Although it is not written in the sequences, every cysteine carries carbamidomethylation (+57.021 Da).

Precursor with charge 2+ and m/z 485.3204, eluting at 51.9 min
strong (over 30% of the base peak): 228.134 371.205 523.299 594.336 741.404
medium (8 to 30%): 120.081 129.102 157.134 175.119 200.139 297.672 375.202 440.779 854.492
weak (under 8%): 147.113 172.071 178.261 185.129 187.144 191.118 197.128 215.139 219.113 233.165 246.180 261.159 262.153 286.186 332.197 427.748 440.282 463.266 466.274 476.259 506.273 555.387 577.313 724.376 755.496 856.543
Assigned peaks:
y1 +K 147.113
y2 +V 246.180
y5 +PIV 555.387
y7 +SL 755.496
y8 +T 856.543
b2 +LT 215.139
y1-H2O 129.102
b2-H2O 197.128
a2 187.144
Likeliest peptide: LTSLPIVVK, 90%
Modifications: none
Molecular formula: C46H84N10O12
Theoretical neutral mass: 968.6270 Da
Precursor error: -0.8 ppm
Share of listed intensity explained: 8%
Source protein: 2-Hydroxyacid oxidase 1 (Hao1, Q9WU19)
Residues: 228-236

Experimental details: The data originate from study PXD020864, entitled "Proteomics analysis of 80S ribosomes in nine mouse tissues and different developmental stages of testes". The specimen is from Mus musculus. Sample conditions: material: liver; time: adult; extract: 80S ribosome (monosome) proteins. Protease used: trypsin. Peptides were fragmented with HCD and the spectra were recorded on Orbitrap Fusion Lumos.